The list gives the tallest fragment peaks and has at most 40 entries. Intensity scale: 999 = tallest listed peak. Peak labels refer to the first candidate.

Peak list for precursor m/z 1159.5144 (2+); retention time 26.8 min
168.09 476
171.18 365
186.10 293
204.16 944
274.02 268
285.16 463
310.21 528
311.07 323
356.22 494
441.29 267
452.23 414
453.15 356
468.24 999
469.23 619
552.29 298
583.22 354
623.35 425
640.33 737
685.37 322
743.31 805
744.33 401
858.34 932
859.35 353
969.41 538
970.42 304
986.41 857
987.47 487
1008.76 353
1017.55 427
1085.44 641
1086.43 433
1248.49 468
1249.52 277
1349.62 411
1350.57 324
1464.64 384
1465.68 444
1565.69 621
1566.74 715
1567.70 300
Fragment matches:
y2+ 310.21
y4+ 468.24
y5+ 583.22
y7+ 743.31
y8+ 858.34
y9+ 986.41
y10+ 1085.44
y11+ 1248.49
y12+ 1349.62
y13+ 1464.64
y14+ 1565.69
y19++ 1017.55
b2+ 171.18
b3+ 285.16
b5-NH3+ 452.23
a5+ 441.29
b7-NH3+ or y6-NH3+ 623.35
y6+ or b7+ 640.33
y7+ isotope 744.33
y8+ isotope 859.35
y9+ isotope 987.47
y10+ isotope 1086.43
y11+ isotope 1249.52
y12+ isotope 1350.57
y14+ isotope 1566.74
First choice: VANPSGNLTDTYVQDCGDGTYK, very strong
Modified residues: none | Chemical formula: C97H148N26O38S | Error: -1.1 ppm | Bond coverage: 13 of 21 | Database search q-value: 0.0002 | From protein: Filamin-A (Flna, Q8BTM8) | Residues: 1297-1318 | Taxon: Mus musculus | Observed mass: 2317.014 Da

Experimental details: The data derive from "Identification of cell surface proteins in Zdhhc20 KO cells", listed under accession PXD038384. Taxon: Mus musculus. Recorded for this sample: material: pancreatic cancer cells; genotype: wild type (parental); extract: cell surface biotinylation enrichment. The protein sample was treated with trypsin for digestion. The spectra come from Orbitrap Fusion Lumos, and fragmentation was by HCD. Fragment masses are of low resolution, good to about 0.5 m/z.